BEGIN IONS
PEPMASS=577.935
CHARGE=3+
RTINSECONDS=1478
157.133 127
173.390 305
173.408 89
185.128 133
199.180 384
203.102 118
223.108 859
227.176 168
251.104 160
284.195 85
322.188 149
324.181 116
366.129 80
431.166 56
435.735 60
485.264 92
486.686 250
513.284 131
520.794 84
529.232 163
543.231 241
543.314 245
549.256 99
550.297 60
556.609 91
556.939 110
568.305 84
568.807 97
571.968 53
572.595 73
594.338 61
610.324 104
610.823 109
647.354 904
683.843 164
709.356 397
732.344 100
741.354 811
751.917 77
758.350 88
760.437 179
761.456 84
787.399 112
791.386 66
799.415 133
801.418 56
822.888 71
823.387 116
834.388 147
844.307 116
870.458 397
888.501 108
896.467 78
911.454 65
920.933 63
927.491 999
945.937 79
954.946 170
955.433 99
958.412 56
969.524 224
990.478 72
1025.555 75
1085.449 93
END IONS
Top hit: SYDM(ox)GHHQLPVEFR
Est. probability: 99%
Modified residues: oxidation on M4; Molecular formula: C76H110N22O23S; Monoisotopic mass: 1730.7835 Da; Bonds covered: 10 of 13; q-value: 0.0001; Source protein: Acyl-homoserine lactone acylase QuiP (quiP, A0A0D8FX35); Residues: 165-178; Taxon: Ferrimicrobium acidiphilum
Identified fragments:
| m/z | ion |
|---|---|
| 223.108 | a2 |
| 251.104 | b2 |
| 322.188 | y2 |
| 324.181 | y5^2+ |
| 366.129 | b3 |
| 486.686 | b8^2+ |
| 513.284 | y8^2+ |
| 543.231 | b9^2+ |
| 550.297 | y4 |
| 610.324 | y10^2+ |
| 610.823 | y10^2+ 13C |
| 647.354 | y5 |
| 683.843 | y11^2+ |
| 709.356 | y12-CH4SO^2+ |
| 732.344 | y12-H2O^2+ |
| 741.354 | y12^2+ |
| 760.437 | y6 |
| 822.888 | y13^2+ |
| 823.387 | y13^2+ 13C |
| 844.307 | b7 |
| 888.501 | y7 |
| 1025.555 | y8 |
| 1085.449 | b9 |

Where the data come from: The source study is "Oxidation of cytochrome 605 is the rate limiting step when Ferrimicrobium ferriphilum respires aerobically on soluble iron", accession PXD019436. Organism(s): Ferrimicrobium acidiphilum DSM 19497. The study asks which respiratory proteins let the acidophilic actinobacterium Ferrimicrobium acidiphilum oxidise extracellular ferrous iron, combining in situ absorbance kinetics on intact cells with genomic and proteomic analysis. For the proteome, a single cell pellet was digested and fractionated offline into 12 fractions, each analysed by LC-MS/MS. Conditions of this sample: run type: fraction series; strain: DSM 19497; material: cells; fraction: basic reverse phase fraction 09. The protease here was trypsin. Measured on Orbitrap Fusion (HCD).